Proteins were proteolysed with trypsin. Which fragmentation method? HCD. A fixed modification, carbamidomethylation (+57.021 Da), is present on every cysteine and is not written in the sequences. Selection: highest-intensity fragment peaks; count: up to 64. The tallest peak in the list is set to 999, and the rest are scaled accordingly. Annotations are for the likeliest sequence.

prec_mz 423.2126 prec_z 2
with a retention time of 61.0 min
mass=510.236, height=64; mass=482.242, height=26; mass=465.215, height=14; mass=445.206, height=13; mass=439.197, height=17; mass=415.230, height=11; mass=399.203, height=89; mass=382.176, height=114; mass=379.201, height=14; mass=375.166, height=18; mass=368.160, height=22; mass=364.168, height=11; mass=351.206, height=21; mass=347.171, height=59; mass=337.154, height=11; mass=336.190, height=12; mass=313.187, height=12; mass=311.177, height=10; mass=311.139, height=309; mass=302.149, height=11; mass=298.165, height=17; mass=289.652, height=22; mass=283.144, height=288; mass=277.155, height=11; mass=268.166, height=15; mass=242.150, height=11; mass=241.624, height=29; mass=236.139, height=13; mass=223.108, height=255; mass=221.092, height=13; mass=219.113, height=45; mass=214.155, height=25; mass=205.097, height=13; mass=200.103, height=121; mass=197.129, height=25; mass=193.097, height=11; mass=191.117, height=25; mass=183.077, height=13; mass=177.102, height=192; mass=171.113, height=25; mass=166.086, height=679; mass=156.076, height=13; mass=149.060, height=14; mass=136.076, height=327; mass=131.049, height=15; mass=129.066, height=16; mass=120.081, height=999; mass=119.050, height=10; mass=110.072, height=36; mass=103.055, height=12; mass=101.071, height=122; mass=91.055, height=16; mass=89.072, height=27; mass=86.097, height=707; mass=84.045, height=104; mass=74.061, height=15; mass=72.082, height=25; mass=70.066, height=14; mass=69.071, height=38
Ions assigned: 166.086 is y1 +F; 223.108 is y2 +G; 336.190 is y3 +I; 311.139 is b2 +YF; 382.176 is b3 +A; 510.236 is b4 +Q; 205.097 is y2-H2O; 364.168 is b3-H2O; 283.144 is a2; 482.242 is a4; 171.113 is internal IG; 191.117 is internal FA-CO; 200.103 is internal AQ; 214.155 is internal QI-CO; 219.113 is internal FA; 242.150 is internal QI; 313.187 is internal AQI; 347.171 is internal FAQ; 84.045 is immonium Q-NH3; 86.097 is immonium L/I; 101.071 is immonium Q; 120.081 is immonium F; 136.076 is immonium Y
Best match: YFAQIGF
ID confidence: 0.95
PTMs: none | Formula: C43H56N8O10 | Observed mass: 844.411 Da